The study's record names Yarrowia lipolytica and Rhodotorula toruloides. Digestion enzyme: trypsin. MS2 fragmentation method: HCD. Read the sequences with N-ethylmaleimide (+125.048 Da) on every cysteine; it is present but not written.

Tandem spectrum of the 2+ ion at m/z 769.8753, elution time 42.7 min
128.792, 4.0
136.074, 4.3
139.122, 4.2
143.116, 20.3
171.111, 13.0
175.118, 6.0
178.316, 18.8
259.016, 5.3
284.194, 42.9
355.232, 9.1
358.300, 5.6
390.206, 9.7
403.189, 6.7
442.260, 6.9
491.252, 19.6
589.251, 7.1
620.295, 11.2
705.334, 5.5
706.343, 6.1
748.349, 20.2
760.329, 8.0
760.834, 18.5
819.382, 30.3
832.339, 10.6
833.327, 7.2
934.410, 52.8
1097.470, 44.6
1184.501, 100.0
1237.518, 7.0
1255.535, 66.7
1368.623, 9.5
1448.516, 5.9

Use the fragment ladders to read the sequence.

The precursor sits at m/z 769.8753 with charge 2+, so the neutral mass is 1537.736 Da.

y ions in order from the C-terminus, measured from water plus a proton (19.018):
y1 175.118: +156.100 = R
y3 390.206: +215.088 = maybe N + T, or Q + S; order not shown
y4 491.252: +101.046 = T
y5 620.295: +129.043 = E
y6 748.349: +128.054 = Q
y7 819.382: +71.033 = A
y8 934.410: +115.028 = D
y9 1097.470: +163.060 = Y
y10 1184.501: +87.031 = S
y11 1255.535: +71.034 = A
y12 1368.623: +113.088 = L/I
Gap between the last y ion and the whole peptide (MH+): 170.12 = maybe A + V, or G + L/I; order not shown

From a start of one proton (1.007), the b ions read from the N-terminal end:
b2 171.111: +170.104 = maybe A + V, or G + L/I; order not shown
b3 284.194: +113.083 = L/I
b4 355.232: +71.038 = A
b5 442.260: +87.028 = S

What the steps support is <170.104>LASYDAQET<215.088>R; they leave the rest open. L stands for leucine or isoleucine, which have the same mass.

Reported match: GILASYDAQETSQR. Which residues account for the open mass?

GI accounts for the 170.104 gap (calc. 170.106).
SQ accounts for the 215.088 gap (calc. 215.091).
Calculated mass 1537.737 Da; observed 1537.736 Da.

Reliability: 0.99
Labelled peaks: 136.074 (imm(Y)), 143.116 (a2), 171.111 (b2), 175.118 (y1), 284.194 (b3), 355.232 (b4), 390.206 (y3), 442.260 (b5), 491.252 (y4), 620.295 (y5), 748.349 (y6), 819.382 (y7), 934.410 (y8), 1097.470 (y9), 1184.501 (y10), 1237.518 (y11-H2O), 1255.535 (y11), 1368.623 (y12)